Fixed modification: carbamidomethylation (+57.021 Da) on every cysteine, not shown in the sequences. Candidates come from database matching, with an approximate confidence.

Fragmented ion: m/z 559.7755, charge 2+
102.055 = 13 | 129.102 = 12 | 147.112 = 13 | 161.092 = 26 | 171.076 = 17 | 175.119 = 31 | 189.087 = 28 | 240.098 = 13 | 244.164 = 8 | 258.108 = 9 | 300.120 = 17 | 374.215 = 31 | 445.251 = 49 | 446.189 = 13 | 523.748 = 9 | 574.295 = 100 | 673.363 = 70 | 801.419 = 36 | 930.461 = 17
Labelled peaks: 374.22 y(4), 445.25 y(5), 574.30 y(6), 673.36 y(7), 801.42 y(8), 930.46 y(9), 189.09 b(2), 446.19 b(4), 171.08 b(2)-H2O, 300.12 b(3)-H2O, 161.09 a(2), 240.10 EQ-H2O internal, 258.11 EQ internal, 102.06 imm E
Best match: TSEQVEAGARA, near certain
Modifications: none
Precursor mass error: +0.1 ppm
Cleavages seen: 6 of 10
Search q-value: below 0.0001
Protein: Ditrans,polycis-undecaprenyl-diphosphate synthase ((2E,6E)-farnesyl-diphosphate specific) (uppS, Q88MH6)
Species: Pseudomonas putida
Neutral mass: 1117.536 Da

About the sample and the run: The sample was sourced from Pseudomonas putida KT2440. The sample: strain: PaW85 (KT2440 isogenic); material: whole cells; genotype: wild type; medium: M9 glucose + casamino acids; time: mid-log phase. Proteins were proteolysed with trypsin. Measurements were performed with LTQ Orbitrap XL as the instrument.